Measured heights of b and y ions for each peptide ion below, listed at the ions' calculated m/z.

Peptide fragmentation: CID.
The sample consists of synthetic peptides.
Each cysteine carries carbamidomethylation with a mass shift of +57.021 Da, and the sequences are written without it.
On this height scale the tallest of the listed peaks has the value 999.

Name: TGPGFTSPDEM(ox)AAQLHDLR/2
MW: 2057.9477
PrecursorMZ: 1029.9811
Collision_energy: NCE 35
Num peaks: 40
288.203 72 y_2
313.151 6 b_4
403.230 84 y_3
460.219 58 b_5
540.289 228 y_4
561.267 50 b_6
600.296 8 y_10(2+)
648.299 48 b_7
653.373 247 y_5
706.335 44 y_12(2+)
745.352 16 b_8
749.851 17 y_13(2+)
781.432 185 y_6
800.375 103 y_14(2+)
852.469 185 y_7
860.378 175 b_9
873.909 77 y_15(2+)
886.383 7 b_17(2+)
902.420 41 y_16(2+)
923.506 160 y_8
942.925 66 b_18(2+)
950.947 999 y_17(2+)
979.457 167 y_18(2+)
989.421 414 b_10
1070.541 125 y_9
1136.456 81 b_11
1199.584 335 y_10
1207.494 25 b_12
1278.531 43 b_13
1314.611 36 y_11
1406.589 44 b_14
1411.663 722 y_12
1498.695 408 y_13
1519.673 76 b_15
1599.743 192 y_14
1656.732 75 b_16
1746.812 9 y_15
1771.759 226 b_17
1803.833 27 y_16
1884.843 37 b_18

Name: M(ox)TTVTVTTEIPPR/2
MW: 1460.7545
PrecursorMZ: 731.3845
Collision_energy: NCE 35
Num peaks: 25
249.090 44 b_2
272.172 29 y_2
350.138 24 b_3
369.224 999 y_3
407.227 34 y_7(2+)
449.206 42 b_4
482.309 196 y_4
507.285 29 y_9(2+)
550.254 75 b_5
607.343 30 y_11(2+)
611.351 84 y_5
649.323 127 b_6
712.399 224 y_6
750.370 30 b_7
813.446 321 y_7
851.418 25 b_8
912.515 122 y_8
980.461 121 b_9
1013.563 376 y_9
1093.545 589 b_10
1112.631 119 y_10
1190.597 9 b_11
1213.679 98 y_11
1287.650 30 b_12
1314.726 14 y_12

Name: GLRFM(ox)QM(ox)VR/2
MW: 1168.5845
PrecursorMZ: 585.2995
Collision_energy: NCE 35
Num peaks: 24
171.113 27 b_2
175.119 198 y_1
274.187 140 y_2
275.144 101 y_4(2+)
311.163 35 b_5(2+)
327.214 393 b_3
348.662 8 y_5(2+)
375.192 68 b_6(2+)
421.223 217 y_3
422.196 117 y_6(2+)
448.710 194 b_7(2+)
474.282 241 b_4
498.244 370 b_8(2+)
500.247 270 y_7(2+)
549.281 999 y_4
556.789 973 y_8(2+)
621.318 817 b_5
696.317 242 y_5
749.376 245 b_6
843.385 533 y_6
896.412 219 b_7
995.480 542 b_8
999.486 18 y_7
1112.570 4 y_8

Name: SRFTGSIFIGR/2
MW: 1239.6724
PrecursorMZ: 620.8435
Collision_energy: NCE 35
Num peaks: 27
175.119 67 y_1
232.140 97 y_2
244.140 256 b_2
275.143 7 b_5(2+)
303.192 16 y_5(2+)
345.224 148 y_3
375.201 54 b_7(2+)
375.219 54 y_7(2+)
391.209 70 b_3
448.735 43 b_8(2+)
492.257 296 b_4
492.293 296 y_4
499.277 15 y_9(2+)
505.277 4 b_9(2+)
533.788 33 b_10(2+)
549.278 51 b_5
577.327 124 y_10(2+)
605.377 565 y_5
636.310 64 b_6
692.409 162 y_6
749.394 957 b_7
749.430 957 y_7
850.478 689 y_8
896.462 548 b_8
997.547 999 y_9
1009.547 261 b_9
1066.568 416 b_10

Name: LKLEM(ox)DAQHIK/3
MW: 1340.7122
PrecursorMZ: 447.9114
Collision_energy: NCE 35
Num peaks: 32
147.113 39 y_1
178.139 1 b_3(2+)
199.132 9 y_3(2+)
242.186 109 b_2
260.197 58 y_2
263.161 11 y_4(2+)
298.679 147 y_5(2+)
316.178 17 b_5(2+)
355.270 19 b_3
356.193 22 y_6(2+)
373.691 38 b_6(2+)
397.256 57 y_3
409.210 29 b_7(2+)
429.711 98 y_7(2+)
473.239 8 b_8(2+)
484.313 14 b_4
494.232 49 y_8(2+)
525.314 116 y_4
541.769 156 b_9(2+)
550.774 999 y_9(2+)
596.352 39 y_5
598.311 93 b_10(2+)
614.821 241 y_10(2+)
631.348 14 b_5
711.378 57 y_6
746.375 81 b_6
817.412 8 b_7
858.414 19 y_7
945.471 6 b_8
987.456 2 y_8
1082.530 5 b_9
1100.541 1 y_9